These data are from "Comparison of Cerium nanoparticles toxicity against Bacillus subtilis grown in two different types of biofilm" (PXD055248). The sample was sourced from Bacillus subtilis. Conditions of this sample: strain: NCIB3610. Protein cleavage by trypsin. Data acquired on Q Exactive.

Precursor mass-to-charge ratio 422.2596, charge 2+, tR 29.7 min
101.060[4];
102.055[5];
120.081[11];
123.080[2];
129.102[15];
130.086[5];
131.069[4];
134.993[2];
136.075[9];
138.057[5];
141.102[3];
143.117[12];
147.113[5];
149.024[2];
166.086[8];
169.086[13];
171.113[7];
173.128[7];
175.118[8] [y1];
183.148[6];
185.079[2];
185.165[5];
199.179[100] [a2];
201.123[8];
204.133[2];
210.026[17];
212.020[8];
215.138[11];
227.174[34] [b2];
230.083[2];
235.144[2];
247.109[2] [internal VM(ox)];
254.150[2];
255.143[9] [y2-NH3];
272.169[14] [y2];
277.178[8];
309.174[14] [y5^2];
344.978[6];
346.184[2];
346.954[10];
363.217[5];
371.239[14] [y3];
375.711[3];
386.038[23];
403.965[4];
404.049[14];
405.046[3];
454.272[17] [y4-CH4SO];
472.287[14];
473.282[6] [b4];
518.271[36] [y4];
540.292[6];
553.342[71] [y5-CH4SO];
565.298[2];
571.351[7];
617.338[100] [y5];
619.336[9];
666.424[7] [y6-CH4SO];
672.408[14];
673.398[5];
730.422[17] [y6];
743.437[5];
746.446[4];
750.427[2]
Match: LIVM(ox)VPR, 0.99
Mods: oxidation on M4; Calculated monoisotopic mass: 842.5048 Da; Mass error: -0.2 ppm; Cleavages seen: 6 of 6; Protein's organism: Bacillus subtilis; Order not fixed by the main ion series: none